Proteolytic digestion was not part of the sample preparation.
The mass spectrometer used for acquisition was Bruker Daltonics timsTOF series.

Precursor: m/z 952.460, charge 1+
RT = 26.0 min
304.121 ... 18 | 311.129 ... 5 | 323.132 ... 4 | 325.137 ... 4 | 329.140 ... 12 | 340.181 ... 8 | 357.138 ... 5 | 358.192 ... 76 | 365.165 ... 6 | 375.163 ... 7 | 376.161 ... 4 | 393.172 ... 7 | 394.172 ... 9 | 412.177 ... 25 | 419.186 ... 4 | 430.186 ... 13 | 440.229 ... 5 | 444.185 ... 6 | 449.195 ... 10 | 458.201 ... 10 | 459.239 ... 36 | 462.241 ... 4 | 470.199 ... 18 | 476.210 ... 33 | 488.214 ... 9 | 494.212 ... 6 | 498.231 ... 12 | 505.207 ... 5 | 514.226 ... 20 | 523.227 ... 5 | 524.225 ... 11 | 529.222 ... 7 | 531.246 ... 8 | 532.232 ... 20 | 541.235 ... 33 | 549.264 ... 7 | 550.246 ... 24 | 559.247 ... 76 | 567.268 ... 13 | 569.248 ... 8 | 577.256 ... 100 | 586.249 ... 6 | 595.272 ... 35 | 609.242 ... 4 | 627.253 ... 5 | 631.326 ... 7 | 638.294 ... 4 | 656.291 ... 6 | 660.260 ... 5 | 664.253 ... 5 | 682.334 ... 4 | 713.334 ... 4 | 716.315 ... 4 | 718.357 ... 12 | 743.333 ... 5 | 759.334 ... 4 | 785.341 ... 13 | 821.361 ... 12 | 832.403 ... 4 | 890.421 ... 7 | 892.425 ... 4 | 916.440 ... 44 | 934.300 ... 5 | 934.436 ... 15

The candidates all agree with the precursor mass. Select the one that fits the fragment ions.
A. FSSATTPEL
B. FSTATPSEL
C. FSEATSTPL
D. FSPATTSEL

Option A: FSSATTPEL. The number of matched b and y ions is 8 for A, 2 for B, 2 for C and 2 for D.

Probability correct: 0.99
Annotation:
* 340.181 = y3-H2O
* 358.192 = y3
* 375.163 = b4-H2O
* 393.172 = b4
* 459.239 = y4
* 476.210 = b5-H2O
* 494.212 = b5
* 567.268 = a6
* 577.256 = b6-H2O
* 595.272 = b6
* 631.326 = y6
* 718.357 = y7
* 821.361 = b8
* 934.436 = parent-H2O